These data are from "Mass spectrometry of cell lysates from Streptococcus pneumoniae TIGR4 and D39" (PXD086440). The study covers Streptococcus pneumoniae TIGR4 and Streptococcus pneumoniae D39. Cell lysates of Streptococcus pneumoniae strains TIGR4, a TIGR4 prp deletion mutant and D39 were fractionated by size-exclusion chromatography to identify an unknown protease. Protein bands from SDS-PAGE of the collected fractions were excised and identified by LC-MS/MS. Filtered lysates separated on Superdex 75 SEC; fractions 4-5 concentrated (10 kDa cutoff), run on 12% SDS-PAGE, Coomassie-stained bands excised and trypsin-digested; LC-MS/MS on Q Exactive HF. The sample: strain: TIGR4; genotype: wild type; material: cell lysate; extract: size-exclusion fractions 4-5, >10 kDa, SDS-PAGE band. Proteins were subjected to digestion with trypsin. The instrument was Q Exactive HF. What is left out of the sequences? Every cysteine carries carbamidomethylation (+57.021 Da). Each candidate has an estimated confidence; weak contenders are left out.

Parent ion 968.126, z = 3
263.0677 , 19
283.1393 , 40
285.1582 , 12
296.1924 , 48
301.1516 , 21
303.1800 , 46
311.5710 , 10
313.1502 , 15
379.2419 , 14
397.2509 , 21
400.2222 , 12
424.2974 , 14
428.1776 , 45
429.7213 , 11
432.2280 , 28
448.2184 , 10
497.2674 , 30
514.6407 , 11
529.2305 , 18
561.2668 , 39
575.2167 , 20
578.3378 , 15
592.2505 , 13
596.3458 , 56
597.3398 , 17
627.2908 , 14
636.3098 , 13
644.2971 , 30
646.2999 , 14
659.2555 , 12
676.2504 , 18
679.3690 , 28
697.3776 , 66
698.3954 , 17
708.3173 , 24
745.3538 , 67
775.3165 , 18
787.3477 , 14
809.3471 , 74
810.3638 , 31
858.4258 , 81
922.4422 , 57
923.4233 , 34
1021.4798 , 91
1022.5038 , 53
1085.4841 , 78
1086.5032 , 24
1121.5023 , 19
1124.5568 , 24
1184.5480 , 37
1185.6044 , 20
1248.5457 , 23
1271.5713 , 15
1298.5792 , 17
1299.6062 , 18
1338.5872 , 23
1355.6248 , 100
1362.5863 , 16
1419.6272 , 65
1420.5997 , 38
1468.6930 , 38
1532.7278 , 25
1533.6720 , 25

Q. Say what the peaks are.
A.
303.1800 → y3 +AGR
432.2280 → y4 +E
561.2668 → y5 +E
809.3471 → y7 +TM[+15.9949]
922.4422 → y8 +L
1085.4841 → y9 +Y
1248.5457 → y10 +Y
1362.5863 → y11 +N
1419.6272 → y12 +G
1532.7278 → y13 +L
301.1516 → b3 +DGK
497.2674 → b5 +PV
596.3458 → b6 +V
697.3776 → b7 +T
1124.5568 → b11
1271.5713 → b12 +M[+15.9949]
636.3098 → b12^2+
644.2971 → y6-CH4SO
745.3538 → y7-CH4SO
283.1393 → b3-H2O
578.3378 → b6-H2O
679.3690 → b7-H2O
627.2908 → b12-H2O^2+
1355.6248 → b25-H2O^2+
285.1582 → int(LGN)
313.1502 → int(PSQ)
428.1776 → int(PSQD)
448.2184 → int(LGNY)
575.2167 → int(PSQDM[+15.9949])

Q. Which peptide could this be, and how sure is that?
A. DGKPVVTPSQDM[+15.9949]VLGNYYLTM[+15.9949]EEAGR
Probability correct: 0.99
Alternative assignments: nothing close

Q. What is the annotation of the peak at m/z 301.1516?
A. Peak m/z 301.1516 -> b3: the first 3 residues (DGK), charge 1+.

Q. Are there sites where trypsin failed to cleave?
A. No.